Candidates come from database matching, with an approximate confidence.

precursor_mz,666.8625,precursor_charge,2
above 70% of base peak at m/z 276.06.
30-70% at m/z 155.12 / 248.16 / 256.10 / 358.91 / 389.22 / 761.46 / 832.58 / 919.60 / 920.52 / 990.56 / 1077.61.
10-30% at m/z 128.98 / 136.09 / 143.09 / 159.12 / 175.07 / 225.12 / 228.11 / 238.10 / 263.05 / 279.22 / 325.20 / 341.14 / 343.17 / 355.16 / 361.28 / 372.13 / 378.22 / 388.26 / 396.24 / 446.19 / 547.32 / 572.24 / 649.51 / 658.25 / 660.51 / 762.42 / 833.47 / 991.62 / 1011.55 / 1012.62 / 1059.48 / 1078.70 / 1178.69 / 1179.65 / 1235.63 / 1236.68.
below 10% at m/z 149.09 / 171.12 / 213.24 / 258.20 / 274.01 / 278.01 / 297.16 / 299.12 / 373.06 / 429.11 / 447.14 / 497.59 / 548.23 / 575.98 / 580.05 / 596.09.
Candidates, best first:
- PGTSASATLTGLTR 0.99
Elemental formula: C55H97N17O21
Precursor mass error: +4.5 ppm
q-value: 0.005
Measured neutral mass: 1331.710 Da
Order not fixed by the main ion series: none
Peak annotations:
- y1 +R, 175.07
- y2 +T, 276.06
- y3 +L, 389.22
- y4 +G, 446.19
- y5 +T, 547.32
- y6 +L, 660.51
- y7 +T, 761.46
- y8 +A, 832.58
- y9 +S, 919.60
- y10 +A, 990.56
- y11 +S, 1077.61
- y12 +T, 1178.69
- y13 +G, 1235.63
- b2 +PG, 155.12
- b3 +T, 256.10
- b4 +S, 343.17
- b7 +ASA, 572.24
- y2-H2O, 258.20
- b3-H2O, 238.10
- b4-H2O, 325.20
- b5-H2O, 396.24
- a3, 228.11
- y5 iso1, 548.23
- y7 iso1, 762.42
- y8 iso1, 833.47
- y9 iso1, 920.52
- y10 iso1, 991.62
- y11 iso1, 1078.70
- y12 iso1, 1179.65
- y13 iso1, 1236.68

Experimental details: The material is from Sus scrofa domesticus. The protein sample was treated with trypsin for digestion. Tandem mass spectra were obtained on Orbitrap Fusion by means of HCD fragmentation. Fragment m/z values are accurate only to about 0.5.